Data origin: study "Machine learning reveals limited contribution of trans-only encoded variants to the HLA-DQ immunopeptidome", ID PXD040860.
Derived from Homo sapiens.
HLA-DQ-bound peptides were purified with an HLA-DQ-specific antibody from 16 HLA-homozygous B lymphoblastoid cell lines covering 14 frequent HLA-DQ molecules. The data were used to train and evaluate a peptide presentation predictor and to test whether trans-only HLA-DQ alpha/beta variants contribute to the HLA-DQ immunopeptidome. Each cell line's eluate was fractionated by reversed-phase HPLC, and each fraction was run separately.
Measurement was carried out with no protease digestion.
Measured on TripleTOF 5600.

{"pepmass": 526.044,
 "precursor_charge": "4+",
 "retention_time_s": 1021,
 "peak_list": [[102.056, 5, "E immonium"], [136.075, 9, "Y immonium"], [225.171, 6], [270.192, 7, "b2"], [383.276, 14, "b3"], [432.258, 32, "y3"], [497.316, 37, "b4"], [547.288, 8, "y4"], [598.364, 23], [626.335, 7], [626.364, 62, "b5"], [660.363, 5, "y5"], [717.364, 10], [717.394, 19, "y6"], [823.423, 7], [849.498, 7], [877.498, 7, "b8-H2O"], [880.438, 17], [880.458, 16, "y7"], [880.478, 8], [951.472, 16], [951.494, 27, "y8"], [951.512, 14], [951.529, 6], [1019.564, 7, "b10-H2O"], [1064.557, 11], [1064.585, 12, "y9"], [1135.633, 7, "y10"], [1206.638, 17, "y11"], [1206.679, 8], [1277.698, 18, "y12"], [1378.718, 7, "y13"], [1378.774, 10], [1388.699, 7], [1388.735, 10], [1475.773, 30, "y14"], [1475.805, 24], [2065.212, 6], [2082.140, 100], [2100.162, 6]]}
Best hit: RIINEPTAAAIAYGLDKRE
Posterior probability: 0.99
Modified residues: none | Chemical formula: C92H153N27O29 | Explained intensity: 53% | Cleavages seen: 15 of 18 | Protein: Endoplasmic reticulum chaperone BiP (HSPA5, P11021) | Observed mass: 2100.147 Da | Residues the ladder does not order: R1-I2, K17-E19